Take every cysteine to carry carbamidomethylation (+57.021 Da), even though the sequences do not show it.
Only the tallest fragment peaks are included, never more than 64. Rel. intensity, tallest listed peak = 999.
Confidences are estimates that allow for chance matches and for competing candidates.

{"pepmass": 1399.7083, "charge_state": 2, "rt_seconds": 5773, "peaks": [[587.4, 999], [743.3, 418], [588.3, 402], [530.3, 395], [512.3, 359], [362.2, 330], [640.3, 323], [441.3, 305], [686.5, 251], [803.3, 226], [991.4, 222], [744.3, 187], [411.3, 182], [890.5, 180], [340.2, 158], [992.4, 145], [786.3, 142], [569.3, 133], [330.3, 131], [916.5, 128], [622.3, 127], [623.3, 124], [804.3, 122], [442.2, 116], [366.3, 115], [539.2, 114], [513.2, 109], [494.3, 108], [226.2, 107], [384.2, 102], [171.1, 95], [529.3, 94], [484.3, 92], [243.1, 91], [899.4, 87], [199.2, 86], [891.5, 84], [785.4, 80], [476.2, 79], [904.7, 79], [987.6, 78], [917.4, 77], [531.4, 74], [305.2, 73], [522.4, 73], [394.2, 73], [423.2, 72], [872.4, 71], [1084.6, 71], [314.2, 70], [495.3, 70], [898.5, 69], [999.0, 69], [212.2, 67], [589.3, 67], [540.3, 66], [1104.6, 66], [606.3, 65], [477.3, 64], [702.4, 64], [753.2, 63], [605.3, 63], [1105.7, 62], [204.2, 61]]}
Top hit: TPNQAQYIANILDHDITFGVGPAGTGK
How sure: confident
Mods: none
Calculated mass: 2797.4035 Da
Precursor error: -0.5 ppm
Backbone bonds with an ion: 17 of 26
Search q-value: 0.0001
Neutral mass: 2797.402 Da
Labelled peaks: 171.1 a2+; 199.2 b2+; 204.2 y2+; 305.2 y3+; 362.2 y4+; 423.2 b4-H2O+; 441.3 b4+; 442.2 b4+ isotope; 484.3 a5+; 494.3 b5-H2O+; 512.3 b5+; 530.3 y6+; 531.4 y6+ isotope; 569.3 y7-H2O+; 587.4 y7+; 588.3 y7+ isotope; 622.3 b6-H2O+; 640.3 b6+; 686.5 y8+; 743.3 y9+; 744.3 y9+ isotope; 785.4 b7-H2O+; 786.3 b7-NH3+; 803.3 b7+; 804.3 b7+ isotope; 872.4 y10-H2O+; 890.5 y10+; 891.5 y10+ isotope; 898.5 b8-H2O+; 899.4 b8-NH3+; 916.5 b8+; 917.4 b8+ isotope; 987.6 b9+; 991.4 y11+; 992.4 y11+ isotope; 1084.6 b10-NH3+; 1104.6 y12+

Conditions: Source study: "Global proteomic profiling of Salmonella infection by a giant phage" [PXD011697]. The sample originates from Salmonella phage SPN3US. The digesting enzyme was trypsin. Instrument for these spectra: Orbitrap Fusion Lumos. Expect fragment mass errors of up to 0.5 m/z.